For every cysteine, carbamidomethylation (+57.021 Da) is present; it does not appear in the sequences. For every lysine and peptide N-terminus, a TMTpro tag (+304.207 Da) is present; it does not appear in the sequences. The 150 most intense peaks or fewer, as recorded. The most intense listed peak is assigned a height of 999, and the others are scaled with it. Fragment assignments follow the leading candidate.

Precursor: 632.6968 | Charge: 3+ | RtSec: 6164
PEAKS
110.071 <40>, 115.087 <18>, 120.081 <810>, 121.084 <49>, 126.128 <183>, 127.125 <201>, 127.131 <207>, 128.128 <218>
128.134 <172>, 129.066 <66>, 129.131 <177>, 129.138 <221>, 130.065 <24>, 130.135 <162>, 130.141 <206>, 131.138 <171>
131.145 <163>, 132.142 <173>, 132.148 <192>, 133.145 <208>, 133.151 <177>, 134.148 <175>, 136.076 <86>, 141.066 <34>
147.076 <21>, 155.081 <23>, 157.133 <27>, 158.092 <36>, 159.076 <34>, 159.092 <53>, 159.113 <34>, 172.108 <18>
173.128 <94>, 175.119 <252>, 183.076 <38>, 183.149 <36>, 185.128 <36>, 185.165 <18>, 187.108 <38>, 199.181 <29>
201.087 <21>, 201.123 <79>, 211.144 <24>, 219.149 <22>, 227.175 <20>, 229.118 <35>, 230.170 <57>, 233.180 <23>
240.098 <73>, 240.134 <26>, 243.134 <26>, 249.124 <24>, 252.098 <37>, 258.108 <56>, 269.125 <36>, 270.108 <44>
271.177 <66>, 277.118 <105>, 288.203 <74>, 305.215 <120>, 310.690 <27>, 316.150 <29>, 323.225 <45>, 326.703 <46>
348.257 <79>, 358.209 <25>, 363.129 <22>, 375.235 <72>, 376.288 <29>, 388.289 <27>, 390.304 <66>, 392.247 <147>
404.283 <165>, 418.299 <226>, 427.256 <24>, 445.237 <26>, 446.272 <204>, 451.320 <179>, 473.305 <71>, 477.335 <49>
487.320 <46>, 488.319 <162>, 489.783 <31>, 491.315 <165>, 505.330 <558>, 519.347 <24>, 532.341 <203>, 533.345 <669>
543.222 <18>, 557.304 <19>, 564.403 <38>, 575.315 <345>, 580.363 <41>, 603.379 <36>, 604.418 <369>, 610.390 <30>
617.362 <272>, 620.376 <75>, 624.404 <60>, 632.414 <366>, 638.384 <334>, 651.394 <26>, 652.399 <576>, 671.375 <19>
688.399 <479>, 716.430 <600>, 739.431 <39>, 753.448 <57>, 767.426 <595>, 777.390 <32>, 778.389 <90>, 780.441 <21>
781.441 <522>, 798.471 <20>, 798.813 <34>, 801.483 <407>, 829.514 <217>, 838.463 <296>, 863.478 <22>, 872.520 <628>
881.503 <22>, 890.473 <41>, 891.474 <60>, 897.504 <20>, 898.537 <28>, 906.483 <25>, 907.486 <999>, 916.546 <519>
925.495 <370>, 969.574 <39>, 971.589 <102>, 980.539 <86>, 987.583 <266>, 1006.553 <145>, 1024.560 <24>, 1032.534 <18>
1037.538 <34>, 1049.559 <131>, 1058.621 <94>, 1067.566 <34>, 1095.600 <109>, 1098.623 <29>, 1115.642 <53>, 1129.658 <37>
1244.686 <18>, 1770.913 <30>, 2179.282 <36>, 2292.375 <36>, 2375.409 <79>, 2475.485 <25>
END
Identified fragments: 175.119 is y1 | 288.203 is y2 | 375.235 is y3 | 446.272 is y4 | 575.315 is y5 | 688.399 is y6 | 801.483 is y7 | 872.520 is y8 | 971.589 is y9 | 1058.621 is y10 | 1129.658 is y11 | 404.283 is b1 | 491.315 is b2 | 638.384 is b3 | 767.426 is b4 | 838.463 is b5 | 925.495 is b6 | 1024.560 is b7 | 1095.600 is b8 | 158.092 is y1-NH3 | 271.177 is y2-NH3 | 358.209 is y3-NH3 | 557.304 is y5-H2O | 671.375 is y6-NH3 | 473.305 is b2-H2O | 620.376 is b3-H2O | 907.486 is b6-H2O | 1006.553 is b7-H2O | 376.288 is a1 | 610.390 is a3 | 739.431 is a4 | 897.504 is a6 | 141.066 is int AS-H2O | 157.133 is int AL-CO | 159.076 is int AS | 159.113 is int SV-CO | 173.128 is int SL-CO | 183.076 is int EA-H2O | 185.128 is int AL | 187.108 is int SV | 199.181 is int LL-CO | 201.087 is int EA | 201.123 is int SL | 227.175 is int LL | 243.134 is int LE | 249.124 is int FE-CO | 277.118 is int FE | 427.256 is int ALLE | 120.081 is immonium F | 305.215 is tag ion | 126.128 is tag reporter | 127.125 is tag reporter | 127.131 is tag reporter | 128.128 is tag reporter | 128.134 is tag reporter | 129.131 is tag reporter | 129.138 is tag reporter | 130.135 is tag reporter | 130.141 is tag reporter | 131.138 is tag reporter | 131.145 is tag reporter | 132.142 is tag reporter | 132.148 is tag reporter | 133.145 is tag reporter | 133.151 is tag reporter | 134.148 is tag reporter | 121.084 is immonium F M+1
Peptide matches: {"VSFEASVALLEASLR": 0.99}
PTMs: only the fixed ones; Elemental formula: C79[13C]7H143N19[15N]2O26; Matched intensity: 56%; Backbone bonds with an ion: 14 of 14; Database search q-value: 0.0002; Source protein: Protein phosphatase 1 regulatory inhibitor subunit 16B (Ppp1r16b, D4AA72); Residues: 64-78; Order taken from the database: none

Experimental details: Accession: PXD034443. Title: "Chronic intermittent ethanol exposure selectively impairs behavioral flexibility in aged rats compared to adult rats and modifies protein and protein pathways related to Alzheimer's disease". This one is from Rattus norvegicus. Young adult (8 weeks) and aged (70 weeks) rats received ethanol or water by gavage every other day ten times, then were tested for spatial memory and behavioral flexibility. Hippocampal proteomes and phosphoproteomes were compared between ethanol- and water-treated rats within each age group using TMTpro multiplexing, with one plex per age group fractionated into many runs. Conditions of this sample: material: hippocampus; time: young adult (8 weeks old at start); tmt mix: ethanol gavage and water gavage rats; fraction: 12. Digested with trypsin. Measurements were performed with Q Exactive HF as the instrument.